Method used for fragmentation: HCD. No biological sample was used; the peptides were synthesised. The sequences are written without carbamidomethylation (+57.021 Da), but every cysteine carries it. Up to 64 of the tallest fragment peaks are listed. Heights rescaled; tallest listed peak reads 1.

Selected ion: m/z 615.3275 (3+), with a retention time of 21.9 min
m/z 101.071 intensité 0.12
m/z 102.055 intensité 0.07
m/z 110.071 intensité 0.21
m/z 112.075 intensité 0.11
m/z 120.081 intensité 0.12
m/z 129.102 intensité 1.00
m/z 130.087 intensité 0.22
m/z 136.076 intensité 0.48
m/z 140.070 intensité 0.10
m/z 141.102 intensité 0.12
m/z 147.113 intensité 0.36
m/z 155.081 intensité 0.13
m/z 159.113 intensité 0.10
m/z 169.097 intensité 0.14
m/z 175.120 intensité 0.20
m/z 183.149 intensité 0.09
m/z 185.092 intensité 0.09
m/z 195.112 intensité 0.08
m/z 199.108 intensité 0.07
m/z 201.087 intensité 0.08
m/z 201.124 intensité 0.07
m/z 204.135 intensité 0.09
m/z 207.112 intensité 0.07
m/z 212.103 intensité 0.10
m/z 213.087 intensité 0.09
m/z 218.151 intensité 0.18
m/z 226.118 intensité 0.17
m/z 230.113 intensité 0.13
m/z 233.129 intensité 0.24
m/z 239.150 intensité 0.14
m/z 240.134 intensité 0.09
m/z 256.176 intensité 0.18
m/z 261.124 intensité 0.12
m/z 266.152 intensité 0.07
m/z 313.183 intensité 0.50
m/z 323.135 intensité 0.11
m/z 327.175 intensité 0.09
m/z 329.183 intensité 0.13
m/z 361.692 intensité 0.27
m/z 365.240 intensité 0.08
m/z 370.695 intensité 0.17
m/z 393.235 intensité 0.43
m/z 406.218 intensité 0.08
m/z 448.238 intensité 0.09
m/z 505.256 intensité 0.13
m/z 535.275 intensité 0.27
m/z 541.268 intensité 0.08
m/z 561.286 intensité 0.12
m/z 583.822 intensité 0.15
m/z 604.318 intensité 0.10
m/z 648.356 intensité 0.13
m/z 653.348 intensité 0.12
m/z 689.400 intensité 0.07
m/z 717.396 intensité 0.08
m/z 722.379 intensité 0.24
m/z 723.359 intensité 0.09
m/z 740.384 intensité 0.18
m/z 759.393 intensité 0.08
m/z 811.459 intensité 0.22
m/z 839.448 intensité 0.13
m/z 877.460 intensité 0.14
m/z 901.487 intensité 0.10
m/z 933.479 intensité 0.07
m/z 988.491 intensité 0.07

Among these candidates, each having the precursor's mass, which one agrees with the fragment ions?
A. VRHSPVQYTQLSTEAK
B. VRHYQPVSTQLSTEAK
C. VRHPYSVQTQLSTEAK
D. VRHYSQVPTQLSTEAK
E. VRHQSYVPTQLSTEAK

C; VRHPYSVQTQLSTEAK. Matches (b and y ions) = 8 for A, 8 for B, 13 for C, 8 for D and 8 for E.

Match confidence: 99%
What each peak is:
ion	m/z
y1	147.113
y2	218.151
y4	448.238
y5	535.275
y6	648.356
y8	877.460
b2	256.176
b3	393.235
b5	653.348
b5²⁺	327.175
b6	740.384
b6²⁺	370.695
b7	839.448
y1-H2O	129.102
y1-NH3	130.087
y2-NH3	201.124
y3-H2O	329.183
y7-NH3	759.393
y9-NH3	988.491
b2-NH3	239.150
b2-NH3²⁺	120.081
b6-H2O	722.379
b6-NH3	723.359
b6-H2O²⁺	361.692
a3	365.240
a7	811.459
internal EA	201.087
internal QT-H2O	212.103
internal QT	230.113
internal PY-CO	233.129
internal PY	261.124
Imm-Q	101.071
Imm-E	102.055
Imm-H	110.071
Imm-Y	136.076